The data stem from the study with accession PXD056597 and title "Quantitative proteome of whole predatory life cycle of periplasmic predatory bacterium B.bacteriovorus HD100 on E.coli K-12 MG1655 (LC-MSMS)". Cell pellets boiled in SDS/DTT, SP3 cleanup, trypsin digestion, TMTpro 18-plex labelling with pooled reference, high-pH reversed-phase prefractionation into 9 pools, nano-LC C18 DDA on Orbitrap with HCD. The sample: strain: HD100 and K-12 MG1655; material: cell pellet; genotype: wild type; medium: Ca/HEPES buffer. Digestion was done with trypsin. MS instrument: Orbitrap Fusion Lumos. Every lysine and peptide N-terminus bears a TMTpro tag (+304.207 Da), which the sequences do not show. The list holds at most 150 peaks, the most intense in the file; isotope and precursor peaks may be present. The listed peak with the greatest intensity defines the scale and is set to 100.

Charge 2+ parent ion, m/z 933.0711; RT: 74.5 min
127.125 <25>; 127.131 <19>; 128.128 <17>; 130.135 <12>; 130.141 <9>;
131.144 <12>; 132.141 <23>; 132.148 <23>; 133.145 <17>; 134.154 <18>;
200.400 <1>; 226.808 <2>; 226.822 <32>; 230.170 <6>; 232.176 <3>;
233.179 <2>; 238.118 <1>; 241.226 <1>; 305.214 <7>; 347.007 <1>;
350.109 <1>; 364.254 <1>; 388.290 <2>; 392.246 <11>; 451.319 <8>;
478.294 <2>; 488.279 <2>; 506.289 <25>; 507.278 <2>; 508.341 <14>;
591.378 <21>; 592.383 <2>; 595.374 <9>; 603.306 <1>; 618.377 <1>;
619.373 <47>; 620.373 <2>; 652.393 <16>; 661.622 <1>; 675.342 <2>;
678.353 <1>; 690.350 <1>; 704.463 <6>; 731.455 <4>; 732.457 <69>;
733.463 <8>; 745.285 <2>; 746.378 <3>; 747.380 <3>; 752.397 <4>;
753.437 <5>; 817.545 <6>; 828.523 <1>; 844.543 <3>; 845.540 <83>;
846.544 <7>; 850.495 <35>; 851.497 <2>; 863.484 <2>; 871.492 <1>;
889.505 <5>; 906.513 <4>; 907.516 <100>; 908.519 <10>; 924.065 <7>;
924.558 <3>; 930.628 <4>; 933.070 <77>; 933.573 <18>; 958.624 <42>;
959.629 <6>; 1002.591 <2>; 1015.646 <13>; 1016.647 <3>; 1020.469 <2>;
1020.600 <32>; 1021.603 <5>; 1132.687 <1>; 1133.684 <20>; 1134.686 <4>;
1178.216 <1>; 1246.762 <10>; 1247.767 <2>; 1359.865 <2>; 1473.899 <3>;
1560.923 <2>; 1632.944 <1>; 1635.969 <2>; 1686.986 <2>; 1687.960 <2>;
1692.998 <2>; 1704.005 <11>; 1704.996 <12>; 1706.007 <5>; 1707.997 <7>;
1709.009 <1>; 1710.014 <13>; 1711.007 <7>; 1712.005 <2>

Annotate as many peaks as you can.
y1 +K = 451.319, y2 +G = 508.341, y3 +S = 595.374, y4 +G = 652.393, y5 +T = 753.437, y6 +P = 850.495, y7 +G = 907.516, y8 +I = 1020.600, y9 +L = 1133.684, y10 +L = 1246.762, y12 +NI = 1473.899, b1 +S = 392.246, b2 +N = 506.289, b3 +I = 619.373, b4 +L = 732.457, b5 +L = 845.540, b6 +I = 958.624, b7 +G = 1015.646, y7-18 = 889.505, y8-18 = 1002.591, b2-18 = 488.279, a1 = 364.254, a2 = 478.294, a3 = 591.378, a4 = 704.463, a5 = 817.545, a6 = 930.628, precursor-18^2 = 924.065, precursor^2 = 933.070, cleaved tag = 305.214, reporter ion = 127.125, reporter ion = 127.131, reporter ion = 128.128, reporter ion = 130.135, reporter ion = 130.141, reporter ion = 131.144, reporter ion = 132.141, reporter ion = 132.148, reporter ion = 133.145, reporter ion = 134.154, a3 isotope = 592.383, b3 isotope = 620.373, b4 isotope = 733.463, b5 isotope = 846.544, y6 isotope = 851.497, y7 isotope = 908.519, precursor-18^2 isotope = 924.558, precursor^2 isotope = 933.573, b6 isotope = 959.629, b7 isotope = 1016.647, y8 isotope = 1021.603, y9 isotope = 1134.686, y10 isotope = 1247.767

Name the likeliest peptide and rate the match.
* SNILLIGPTGSGK [confident, 99%]

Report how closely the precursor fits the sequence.
A theoretical m/z of 933.0712 puts the error at -0.1 ppm.

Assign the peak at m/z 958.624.
The signal at m/z 958.624 corresponds to b6, namely the first 6 residues (SNILLI), charge 1+.